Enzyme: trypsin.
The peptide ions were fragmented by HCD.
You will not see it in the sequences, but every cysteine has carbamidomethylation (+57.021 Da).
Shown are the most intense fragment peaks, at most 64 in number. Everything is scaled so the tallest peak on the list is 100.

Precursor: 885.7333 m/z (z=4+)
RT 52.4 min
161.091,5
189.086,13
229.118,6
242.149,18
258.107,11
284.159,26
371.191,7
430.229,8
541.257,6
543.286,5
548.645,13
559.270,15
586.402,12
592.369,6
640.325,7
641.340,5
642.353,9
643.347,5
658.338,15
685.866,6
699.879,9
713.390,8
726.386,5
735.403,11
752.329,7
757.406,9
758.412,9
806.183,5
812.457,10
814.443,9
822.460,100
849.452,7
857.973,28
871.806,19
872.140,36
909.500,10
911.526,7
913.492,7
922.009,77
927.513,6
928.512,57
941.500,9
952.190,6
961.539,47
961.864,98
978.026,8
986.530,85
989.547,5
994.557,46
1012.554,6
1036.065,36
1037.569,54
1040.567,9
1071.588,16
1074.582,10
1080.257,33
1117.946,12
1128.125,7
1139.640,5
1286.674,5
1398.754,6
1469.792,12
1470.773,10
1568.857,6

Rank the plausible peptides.
STLQEVVGIRSDLAVEAGAPYAERLAAGELRLGK, 0.99

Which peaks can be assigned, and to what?
161.091 is a2, 189.086 is b2, 229.118 is internal EV, 242.149 is internal LQ, 258.107 is internal QE, 284.159 is b3-H2O, 371.191 is internal LQE, 430.229 is b4, 541.257 is b5-H2O, 548.645 is y15 3+, 559.270 is b5, 586.402 is y5, 592.369 is y11 2+, 640.325 is b6-H2O, 643.347 is b12 2+, 658.338 is b6, 699.879 is b13 2+, 726.386 is b14-H2O 2+, 735.403 is b14 2+, 757.406 is b7, 822.460 is y15 2+, 849.452 is b16 2+, 857.973 is y16 2+, 871.806 is y25 3+, 872.140 is y25 3+ isotope, 909.500 is y26 3+, 913.492 is b18 2+, 922.009 is y18 2+, 927.513 is b9, 928.512 is y27 3+, 961.539 is y28 3+, 978.026 is y19-NH3 2+, 986.530 is y19 2+, 994.557 is y29 3+, 1036.065 is y20 2+, 1037.569 is y30 3+, 1071.588 is y21 2+, 1080.257 is y31 3+, 1117.946 is y32 3+, 1128.125 is y22 2+, 1398.754 is b13, 1469.792 is b14, 1568.857 is b15

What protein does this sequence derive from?
Immunoglobulin superfamily member 8 (IGSF8, Q969P0), residues 214 to 247.

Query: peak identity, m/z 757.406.
Identity of m/z 757.406: b7 - the first 7 residues (STLQEVV), charge 1+.

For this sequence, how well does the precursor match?
Calculated m/z: 885.7350; error: -1.9 ppm.